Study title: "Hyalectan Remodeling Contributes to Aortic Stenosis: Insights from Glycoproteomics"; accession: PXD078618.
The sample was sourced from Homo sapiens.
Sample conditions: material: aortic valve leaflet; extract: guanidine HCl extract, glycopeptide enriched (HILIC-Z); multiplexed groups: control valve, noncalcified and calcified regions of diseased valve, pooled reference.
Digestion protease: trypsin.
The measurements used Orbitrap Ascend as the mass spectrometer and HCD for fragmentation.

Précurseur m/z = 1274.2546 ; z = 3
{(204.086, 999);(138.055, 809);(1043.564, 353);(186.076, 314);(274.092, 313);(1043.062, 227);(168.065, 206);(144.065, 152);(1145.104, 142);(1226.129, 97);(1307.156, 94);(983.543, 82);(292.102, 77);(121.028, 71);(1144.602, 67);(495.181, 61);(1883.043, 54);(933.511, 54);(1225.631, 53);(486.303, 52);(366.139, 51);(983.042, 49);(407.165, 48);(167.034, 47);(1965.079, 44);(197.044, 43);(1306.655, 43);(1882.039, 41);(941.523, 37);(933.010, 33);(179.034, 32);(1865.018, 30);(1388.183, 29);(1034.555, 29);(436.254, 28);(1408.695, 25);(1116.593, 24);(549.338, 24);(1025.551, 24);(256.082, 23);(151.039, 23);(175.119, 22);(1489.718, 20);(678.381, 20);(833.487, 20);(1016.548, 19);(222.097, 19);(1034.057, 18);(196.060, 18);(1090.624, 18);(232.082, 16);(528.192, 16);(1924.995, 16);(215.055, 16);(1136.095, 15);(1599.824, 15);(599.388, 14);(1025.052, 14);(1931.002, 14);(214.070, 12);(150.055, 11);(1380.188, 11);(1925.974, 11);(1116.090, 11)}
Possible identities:
1. [TMTpro]-MIEN[Glycan:HexNAc5Hex3Fuc1NeuAc1]GSLSFLPTLR - 0.90
Error: -0.6 ppm; Cleavages seen: 8 of 13; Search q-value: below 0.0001; Neutral mass: 3819.742 Da
Peaks accounted for: [(138.055, "oxonium HexNAc fragment"), (144.065, "oxonium HexNAc fragment"), (168.065, "oxonium HexNAc-2H2O"), (175.119, "y1"), (186.076, "oxonium HexNAc-H2O"), (204.086, "oxonium HexNAc"), (274.092, "oxonium NeuAc-H2O"), (292.102, "oxonium NeuAc"), (366.139, "oxonium HexHexNAc"), (436.254, "b1"), (486.303, "y4"), (528.192, "oxonium Hex2HexNAc"), (549.338, "b2"), (599.388, "y5"), (678.381, "b3"), (833.487, "y7"), (941.523, "Y0(2+)"), (1043.062, "Y1(2+)"), (1043.564, "Y1(2+) 13C"), (1090.624, "y10"), (1116.090, "Y1+Fuc(2+)"), (1116.593, "Y1+Fuc(2+) 13C"), (1144.602, "Y2(2+)"), (1145.104, "Y2(2+) 13C"), (1225.631, "Y3(2+)"), (1226.129, "Y3(2+) 13C"), (1306.655, "Y4(2+)"), (1307.156, "Y4(2+) 13C"), (1882.039, "Y0"), (1883.043, "Y0 13C")]